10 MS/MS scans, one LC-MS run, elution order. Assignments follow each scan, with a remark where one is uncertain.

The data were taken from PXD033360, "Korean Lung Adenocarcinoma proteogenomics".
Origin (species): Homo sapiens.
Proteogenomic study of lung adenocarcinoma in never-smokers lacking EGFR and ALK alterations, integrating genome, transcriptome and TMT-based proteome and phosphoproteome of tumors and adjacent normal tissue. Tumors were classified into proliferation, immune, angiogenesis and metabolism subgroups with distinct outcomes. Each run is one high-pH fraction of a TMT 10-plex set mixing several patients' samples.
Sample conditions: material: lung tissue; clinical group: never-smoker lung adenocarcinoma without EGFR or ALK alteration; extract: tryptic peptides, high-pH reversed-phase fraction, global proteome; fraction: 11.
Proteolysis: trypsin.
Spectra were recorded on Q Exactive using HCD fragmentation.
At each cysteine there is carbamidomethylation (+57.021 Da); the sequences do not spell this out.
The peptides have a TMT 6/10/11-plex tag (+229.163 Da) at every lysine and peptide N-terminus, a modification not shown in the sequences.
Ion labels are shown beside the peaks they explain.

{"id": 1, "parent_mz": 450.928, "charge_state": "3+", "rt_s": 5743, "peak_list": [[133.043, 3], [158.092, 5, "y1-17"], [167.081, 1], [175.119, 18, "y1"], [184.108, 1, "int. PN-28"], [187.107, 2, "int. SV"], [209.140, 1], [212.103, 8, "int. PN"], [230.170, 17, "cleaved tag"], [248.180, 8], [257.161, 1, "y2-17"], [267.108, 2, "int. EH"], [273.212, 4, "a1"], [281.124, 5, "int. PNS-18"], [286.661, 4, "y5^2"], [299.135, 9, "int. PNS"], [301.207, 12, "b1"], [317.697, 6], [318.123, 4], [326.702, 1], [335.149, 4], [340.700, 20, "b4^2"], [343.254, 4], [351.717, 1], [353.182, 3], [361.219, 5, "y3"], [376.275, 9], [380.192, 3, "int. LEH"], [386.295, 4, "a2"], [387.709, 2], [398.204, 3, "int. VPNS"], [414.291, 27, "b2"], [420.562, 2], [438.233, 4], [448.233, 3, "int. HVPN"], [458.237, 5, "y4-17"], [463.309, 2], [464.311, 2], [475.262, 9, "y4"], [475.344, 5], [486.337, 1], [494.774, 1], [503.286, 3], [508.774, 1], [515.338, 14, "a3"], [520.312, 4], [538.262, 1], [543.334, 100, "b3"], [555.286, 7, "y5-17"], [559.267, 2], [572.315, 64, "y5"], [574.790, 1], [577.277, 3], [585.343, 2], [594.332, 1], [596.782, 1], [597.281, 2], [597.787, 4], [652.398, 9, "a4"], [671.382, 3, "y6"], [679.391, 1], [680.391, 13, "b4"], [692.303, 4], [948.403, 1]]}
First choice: ALEHVPNSVR 99%
Modifications: only the fixed ones

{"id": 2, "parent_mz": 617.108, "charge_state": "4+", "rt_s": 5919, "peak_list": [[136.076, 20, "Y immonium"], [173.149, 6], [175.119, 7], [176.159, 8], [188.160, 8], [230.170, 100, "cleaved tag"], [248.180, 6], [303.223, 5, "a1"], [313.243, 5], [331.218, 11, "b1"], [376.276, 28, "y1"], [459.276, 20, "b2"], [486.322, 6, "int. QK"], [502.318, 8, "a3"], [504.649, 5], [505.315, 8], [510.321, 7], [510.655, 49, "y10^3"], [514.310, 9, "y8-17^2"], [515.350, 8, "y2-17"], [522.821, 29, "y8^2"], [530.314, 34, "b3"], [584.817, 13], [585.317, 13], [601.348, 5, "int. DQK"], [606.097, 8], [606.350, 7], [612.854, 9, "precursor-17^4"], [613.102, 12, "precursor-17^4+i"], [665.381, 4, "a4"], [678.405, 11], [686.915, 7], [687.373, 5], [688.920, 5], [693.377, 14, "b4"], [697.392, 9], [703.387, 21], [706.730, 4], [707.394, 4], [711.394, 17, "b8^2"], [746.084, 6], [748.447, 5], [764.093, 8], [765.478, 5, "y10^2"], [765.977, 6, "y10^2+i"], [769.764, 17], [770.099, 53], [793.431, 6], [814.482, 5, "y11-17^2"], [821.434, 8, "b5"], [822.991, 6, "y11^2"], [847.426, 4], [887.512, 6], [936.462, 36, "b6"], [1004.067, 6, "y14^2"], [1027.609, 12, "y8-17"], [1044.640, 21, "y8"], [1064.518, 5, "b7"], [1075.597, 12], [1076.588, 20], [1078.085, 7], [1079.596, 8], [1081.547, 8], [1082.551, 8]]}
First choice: TQAYQDQKPGTSGLRK 99%
Modifications: only the fixed ones

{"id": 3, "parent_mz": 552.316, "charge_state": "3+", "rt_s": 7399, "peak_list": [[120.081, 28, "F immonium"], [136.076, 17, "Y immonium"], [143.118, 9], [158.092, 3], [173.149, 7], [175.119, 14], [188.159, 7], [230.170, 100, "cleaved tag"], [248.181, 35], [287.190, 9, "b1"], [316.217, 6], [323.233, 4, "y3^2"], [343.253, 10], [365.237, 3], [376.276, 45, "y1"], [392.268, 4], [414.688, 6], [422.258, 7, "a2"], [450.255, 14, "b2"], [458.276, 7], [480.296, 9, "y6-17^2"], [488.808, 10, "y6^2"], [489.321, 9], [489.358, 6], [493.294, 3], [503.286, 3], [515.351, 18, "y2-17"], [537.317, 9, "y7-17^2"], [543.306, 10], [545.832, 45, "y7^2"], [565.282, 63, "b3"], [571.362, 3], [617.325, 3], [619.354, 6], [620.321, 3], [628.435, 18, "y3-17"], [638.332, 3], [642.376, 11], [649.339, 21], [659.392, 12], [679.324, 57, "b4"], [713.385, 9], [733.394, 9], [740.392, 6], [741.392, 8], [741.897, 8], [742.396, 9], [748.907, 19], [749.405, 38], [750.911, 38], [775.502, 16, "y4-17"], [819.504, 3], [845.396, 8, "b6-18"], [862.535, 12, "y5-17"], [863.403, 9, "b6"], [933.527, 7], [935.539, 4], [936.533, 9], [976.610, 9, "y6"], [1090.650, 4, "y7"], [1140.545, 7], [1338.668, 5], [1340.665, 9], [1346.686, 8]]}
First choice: GYDNPSFLRK 99%
Modifications: only the fixed ones

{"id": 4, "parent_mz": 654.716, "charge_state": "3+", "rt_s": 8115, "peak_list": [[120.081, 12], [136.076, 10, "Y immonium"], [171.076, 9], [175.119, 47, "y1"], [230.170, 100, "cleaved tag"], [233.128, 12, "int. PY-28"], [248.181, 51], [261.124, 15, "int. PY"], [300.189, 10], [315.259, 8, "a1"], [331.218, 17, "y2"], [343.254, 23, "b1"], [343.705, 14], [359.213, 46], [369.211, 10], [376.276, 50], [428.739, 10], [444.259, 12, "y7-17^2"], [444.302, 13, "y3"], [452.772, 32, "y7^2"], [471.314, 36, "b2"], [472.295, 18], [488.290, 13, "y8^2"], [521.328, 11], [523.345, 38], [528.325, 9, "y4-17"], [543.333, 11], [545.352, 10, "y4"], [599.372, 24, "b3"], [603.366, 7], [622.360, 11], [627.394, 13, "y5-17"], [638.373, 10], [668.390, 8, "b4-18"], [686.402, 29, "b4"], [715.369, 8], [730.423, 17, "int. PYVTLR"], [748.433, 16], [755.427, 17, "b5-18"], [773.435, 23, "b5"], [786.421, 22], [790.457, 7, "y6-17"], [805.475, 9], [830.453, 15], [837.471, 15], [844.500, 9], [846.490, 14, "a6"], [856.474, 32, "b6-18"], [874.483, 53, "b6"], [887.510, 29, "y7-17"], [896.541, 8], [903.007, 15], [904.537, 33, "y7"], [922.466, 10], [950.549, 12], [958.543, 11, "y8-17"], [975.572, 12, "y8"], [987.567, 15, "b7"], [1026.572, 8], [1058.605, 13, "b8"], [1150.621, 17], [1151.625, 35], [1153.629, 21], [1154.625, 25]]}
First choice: LQQSSTIAPYVTLRR 99%
Modifications: only the fixed ones

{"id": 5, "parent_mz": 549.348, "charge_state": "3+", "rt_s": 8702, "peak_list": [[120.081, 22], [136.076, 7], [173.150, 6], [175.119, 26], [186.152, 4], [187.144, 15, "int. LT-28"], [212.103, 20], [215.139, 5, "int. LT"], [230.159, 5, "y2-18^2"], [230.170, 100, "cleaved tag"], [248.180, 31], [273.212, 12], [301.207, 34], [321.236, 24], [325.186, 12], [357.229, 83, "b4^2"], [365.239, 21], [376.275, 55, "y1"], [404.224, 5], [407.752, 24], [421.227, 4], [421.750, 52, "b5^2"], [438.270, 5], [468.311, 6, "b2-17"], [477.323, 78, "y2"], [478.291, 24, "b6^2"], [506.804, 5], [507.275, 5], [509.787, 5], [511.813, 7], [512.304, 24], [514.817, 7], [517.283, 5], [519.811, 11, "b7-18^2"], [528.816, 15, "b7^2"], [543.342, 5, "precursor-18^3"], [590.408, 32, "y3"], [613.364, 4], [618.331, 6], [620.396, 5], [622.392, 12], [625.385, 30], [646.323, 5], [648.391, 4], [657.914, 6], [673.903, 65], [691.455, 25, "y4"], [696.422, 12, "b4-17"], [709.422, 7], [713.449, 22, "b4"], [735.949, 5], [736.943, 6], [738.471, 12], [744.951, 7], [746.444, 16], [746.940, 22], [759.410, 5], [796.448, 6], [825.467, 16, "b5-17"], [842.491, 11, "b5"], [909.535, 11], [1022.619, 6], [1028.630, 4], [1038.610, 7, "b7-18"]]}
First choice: RVLDELTLTK 99%
Modifications: only the fixed ones

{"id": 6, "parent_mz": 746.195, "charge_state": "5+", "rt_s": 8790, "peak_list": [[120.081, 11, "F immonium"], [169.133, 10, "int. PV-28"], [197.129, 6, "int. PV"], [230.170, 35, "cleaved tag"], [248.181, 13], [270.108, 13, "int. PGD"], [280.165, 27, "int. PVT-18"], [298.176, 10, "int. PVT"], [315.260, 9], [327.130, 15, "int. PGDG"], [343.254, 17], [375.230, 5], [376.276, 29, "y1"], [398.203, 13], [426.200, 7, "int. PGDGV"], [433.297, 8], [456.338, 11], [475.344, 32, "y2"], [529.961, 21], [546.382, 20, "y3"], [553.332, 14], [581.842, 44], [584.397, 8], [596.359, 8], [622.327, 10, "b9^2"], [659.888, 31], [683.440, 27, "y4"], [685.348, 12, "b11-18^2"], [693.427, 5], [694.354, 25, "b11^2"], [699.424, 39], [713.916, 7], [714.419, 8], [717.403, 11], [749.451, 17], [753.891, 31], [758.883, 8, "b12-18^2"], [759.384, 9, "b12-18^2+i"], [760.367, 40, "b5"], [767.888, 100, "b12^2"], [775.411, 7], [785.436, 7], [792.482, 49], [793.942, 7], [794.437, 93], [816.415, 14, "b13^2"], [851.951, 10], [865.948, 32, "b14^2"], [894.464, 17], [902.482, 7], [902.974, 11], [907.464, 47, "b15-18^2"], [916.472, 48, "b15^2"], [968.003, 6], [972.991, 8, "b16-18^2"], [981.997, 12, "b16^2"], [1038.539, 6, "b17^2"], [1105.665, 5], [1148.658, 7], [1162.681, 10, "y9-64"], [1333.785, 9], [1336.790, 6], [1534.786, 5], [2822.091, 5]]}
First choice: SQAEDVRVEGSFPVTMLPGDGVGPELM(ox)HAVK 90%
Modifications: oxidation on M27

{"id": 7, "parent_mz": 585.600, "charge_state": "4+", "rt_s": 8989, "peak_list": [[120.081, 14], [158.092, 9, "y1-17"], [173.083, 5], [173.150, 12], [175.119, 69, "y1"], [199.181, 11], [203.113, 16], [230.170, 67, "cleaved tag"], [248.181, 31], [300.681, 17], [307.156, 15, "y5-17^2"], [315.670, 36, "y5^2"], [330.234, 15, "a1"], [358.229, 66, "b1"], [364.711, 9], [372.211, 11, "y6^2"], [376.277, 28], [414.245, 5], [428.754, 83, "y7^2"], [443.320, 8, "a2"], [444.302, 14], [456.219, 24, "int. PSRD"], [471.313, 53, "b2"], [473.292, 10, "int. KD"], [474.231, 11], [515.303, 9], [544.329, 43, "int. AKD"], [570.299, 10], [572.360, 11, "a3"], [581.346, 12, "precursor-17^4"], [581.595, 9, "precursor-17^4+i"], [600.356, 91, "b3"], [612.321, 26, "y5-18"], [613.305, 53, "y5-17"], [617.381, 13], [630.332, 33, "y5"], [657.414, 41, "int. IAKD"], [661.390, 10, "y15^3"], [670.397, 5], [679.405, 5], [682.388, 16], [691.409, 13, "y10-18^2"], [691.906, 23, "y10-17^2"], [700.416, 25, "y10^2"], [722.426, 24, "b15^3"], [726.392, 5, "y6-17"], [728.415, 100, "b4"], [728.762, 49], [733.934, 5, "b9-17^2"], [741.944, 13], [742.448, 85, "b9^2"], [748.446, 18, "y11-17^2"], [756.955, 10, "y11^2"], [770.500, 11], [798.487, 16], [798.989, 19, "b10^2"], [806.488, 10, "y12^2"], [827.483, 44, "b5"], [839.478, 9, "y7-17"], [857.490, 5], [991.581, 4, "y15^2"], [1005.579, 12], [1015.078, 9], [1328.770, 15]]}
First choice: QLEQVIAKDLLPSRDR 99%
Modifications: only the fixed ones

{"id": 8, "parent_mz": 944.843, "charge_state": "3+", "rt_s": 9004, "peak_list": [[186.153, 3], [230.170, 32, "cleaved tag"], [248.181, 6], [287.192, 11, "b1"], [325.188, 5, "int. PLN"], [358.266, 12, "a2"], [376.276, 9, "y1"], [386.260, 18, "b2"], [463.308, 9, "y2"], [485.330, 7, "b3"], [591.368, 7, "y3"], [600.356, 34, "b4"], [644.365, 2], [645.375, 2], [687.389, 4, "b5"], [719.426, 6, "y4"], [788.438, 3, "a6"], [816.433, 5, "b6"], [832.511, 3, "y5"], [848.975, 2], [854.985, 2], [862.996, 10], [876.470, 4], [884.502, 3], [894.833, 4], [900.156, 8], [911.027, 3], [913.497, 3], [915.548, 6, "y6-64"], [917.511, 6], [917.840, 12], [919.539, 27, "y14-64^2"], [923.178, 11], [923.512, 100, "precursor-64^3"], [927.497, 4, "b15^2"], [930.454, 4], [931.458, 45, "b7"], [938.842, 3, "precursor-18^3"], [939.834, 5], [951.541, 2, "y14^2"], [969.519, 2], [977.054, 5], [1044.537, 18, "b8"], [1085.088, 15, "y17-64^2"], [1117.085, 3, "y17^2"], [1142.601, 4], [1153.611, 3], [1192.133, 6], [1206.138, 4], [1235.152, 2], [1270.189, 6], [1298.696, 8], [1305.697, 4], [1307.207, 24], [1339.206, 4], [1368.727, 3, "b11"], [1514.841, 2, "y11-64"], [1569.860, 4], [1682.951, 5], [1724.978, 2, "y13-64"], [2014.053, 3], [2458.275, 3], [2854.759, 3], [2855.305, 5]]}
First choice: GVVDSEDLPLNISREM(ox)LQQSK 99%
Modifications: oxidation on M16

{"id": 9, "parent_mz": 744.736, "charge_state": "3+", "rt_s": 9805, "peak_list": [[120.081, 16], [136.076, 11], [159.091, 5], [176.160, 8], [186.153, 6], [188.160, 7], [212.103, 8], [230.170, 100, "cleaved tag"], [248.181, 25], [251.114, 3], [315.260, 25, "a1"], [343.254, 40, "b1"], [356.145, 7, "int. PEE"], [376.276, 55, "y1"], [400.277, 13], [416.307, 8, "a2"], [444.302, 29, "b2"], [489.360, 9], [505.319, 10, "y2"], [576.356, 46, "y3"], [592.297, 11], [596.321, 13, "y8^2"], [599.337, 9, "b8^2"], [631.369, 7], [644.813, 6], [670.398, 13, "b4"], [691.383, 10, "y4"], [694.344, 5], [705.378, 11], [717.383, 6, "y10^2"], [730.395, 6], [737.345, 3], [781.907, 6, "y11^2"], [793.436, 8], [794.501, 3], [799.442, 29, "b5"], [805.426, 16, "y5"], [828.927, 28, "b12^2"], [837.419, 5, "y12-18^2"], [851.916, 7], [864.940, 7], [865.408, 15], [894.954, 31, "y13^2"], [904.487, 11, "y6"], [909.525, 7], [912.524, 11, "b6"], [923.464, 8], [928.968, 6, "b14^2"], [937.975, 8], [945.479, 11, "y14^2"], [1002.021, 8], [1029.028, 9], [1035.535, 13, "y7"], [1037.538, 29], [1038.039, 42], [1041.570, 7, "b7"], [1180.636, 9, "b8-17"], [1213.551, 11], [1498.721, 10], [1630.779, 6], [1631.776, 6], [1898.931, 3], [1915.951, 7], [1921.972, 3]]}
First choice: LTPEEIERMVNDAEK 99%
Modifications: only the fixed ones

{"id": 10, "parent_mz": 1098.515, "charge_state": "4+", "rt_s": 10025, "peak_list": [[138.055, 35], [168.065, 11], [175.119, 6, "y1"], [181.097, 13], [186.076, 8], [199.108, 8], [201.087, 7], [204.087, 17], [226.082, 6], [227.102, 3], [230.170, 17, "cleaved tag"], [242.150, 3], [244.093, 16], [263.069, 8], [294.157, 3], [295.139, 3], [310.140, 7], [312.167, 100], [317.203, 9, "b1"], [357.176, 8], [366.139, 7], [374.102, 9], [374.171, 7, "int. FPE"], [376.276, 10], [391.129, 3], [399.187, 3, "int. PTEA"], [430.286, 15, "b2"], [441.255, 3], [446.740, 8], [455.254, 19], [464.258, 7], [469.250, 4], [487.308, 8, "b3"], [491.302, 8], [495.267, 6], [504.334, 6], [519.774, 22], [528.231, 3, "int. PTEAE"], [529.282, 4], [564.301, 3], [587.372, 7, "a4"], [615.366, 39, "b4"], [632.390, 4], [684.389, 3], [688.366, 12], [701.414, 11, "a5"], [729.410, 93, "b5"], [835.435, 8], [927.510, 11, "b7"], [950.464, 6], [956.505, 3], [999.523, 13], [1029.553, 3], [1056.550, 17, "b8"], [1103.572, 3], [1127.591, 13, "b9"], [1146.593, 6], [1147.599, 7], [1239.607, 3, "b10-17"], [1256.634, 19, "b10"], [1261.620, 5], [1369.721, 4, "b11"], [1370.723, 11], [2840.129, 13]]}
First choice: SLGQNPTEAELRDMMSEIDRDGNGTVDFPEFLGM(ox)M(ox)AR 20% or SLGQNPTEAELRDMM(ox)SEIDRDGNGTVDFPEFLGM(ox)MAR 15% or SLGQNPTEAELRDM(ox)MSEIDRDGNGTVDFPEFLGM(ox)MAR 15% or SLGQNPTEAELRDMM(ox)SEIDRDGNGTVDFPEFLGMM(ox)AR 10%